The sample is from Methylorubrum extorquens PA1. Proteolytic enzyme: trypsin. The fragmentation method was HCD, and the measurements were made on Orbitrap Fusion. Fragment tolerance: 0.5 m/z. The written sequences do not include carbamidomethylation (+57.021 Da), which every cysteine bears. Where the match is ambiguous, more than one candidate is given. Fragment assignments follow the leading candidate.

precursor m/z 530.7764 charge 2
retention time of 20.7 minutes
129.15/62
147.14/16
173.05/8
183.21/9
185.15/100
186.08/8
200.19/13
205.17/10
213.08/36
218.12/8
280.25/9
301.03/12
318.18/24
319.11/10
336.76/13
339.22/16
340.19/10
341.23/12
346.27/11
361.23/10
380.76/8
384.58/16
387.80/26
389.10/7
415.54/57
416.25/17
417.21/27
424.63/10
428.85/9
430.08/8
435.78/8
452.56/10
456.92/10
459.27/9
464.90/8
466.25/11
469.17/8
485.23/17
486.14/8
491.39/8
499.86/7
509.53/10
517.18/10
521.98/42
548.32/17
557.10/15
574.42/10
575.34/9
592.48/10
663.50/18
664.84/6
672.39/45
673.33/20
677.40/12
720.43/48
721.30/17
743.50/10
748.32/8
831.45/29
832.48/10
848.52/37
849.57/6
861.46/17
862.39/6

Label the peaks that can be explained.
147.14 → y1
218.12 → y2
346.27 → y3
417.21 → y4
548.32 → y5
663.50 → y6
720.43 → y7
848.52 → y8
213.08 → b2
341.23 → b3
129.15 → y1-18
200.19 → y2-18
185.15 → a2
521.98 → precursor-18(2+)
721.30 → y7 iso1
849.57 → y8 iso1

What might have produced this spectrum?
{"LVQGDMAQAK": "almost certain, 99%"}

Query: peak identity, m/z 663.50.
Identity of m/z 663.50: y6 - the last 6 residues (DMAQAK), charge 1+.

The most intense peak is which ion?
m/z 185.15: a2, the first 2 residues (LV), charge 1+, minus CO.

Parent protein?
1-(5-phosphoribosyl)-5-[(5-phosphoribosylamino)methylideneamino] imidazole-4-carboxamide isomerase (hisA, A0A1S1P8S8), residues 17 to 26.

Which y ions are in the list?
y1, y2, y3, y4, y5, y6, y7 and y8.